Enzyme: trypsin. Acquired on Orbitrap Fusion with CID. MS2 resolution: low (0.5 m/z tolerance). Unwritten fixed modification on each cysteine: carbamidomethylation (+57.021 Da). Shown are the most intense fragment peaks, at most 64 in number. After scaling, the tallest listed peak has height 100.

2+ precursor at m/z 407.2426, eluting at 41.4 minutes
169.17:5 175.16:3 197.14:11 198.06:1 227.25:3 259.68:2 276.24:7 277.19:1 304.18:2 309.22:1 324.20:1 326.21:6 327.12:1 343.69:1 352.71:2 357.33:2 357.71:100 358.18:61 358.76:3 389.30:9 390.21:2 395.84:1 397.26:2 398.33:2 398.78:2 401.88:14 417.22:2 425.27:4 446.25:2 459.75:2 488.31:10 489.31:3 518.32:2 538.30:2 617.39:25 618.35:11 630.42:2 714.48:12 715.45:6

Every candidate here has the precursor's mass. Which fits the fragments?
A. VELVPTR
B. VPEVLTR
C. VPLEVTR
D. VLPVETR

Choice B (VPEVLTR). Matched b and y ions: 5 for A, 12 for B, 8 for C and 5 for D.

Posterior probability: 99%
Fragment ions: y6 2+ at 357.71; y5 at 617.39; y6 at 714.48; y5 iso1 at 618.35; b2 at 197.14; y4 at 488.31; y3 at 389.30; y2 at 276.24; y6 iso1 at 715.45; b3 at 326.21; a2 at 169.17; b4 at 425.27; y4 iso1 at 489.31; y1 at 175.16; y3 iso1 at 390.21